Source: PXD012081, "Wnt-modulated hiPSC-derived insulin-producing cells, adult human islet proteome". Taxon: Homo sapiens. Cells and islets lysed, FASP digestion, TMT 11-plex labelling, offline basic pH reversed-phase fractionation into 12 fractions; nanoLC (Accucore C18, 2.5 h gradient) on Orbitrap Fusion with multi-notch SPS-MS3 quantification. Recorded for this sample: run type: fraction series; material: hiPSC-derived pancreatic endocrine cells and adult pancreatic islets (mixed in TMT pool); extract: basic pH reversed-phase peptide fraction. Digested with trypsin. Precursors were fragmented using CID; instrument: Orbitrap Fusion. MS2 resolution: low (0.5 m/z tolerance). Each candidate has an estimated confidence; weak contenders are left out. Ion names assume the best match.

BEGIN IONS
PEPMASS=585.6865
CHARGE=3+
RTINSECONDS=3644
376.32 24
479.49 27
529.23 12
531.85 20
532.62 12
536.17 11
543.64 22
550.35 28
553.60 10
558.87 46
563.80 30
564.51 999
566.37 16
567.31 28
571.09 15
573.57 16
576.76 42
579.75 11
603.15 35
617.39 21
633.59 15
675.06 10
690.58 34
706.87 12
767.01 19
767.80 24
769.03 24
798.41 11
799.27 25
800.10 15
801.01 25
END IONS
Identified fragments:
  376.32 y1
  479.49 b4^2+
  543.64 b5^2+
  690.58 b7^2+
Peptide candidates:
* (+229.16)-IK(+229.16)QEQFM(+15.99)K(+229.16) [0.90]
Molecular formula: C71[13C]12H138N15[15N]3O20S; Precursor error: +0.4 ppm; Explained intensity: 7%; Cleavages seen: 3 of 7; Protein: Small ribosomal subunit protein uS15m (MRPS15, P82914); Location: 106-113; Species: Homo sapiens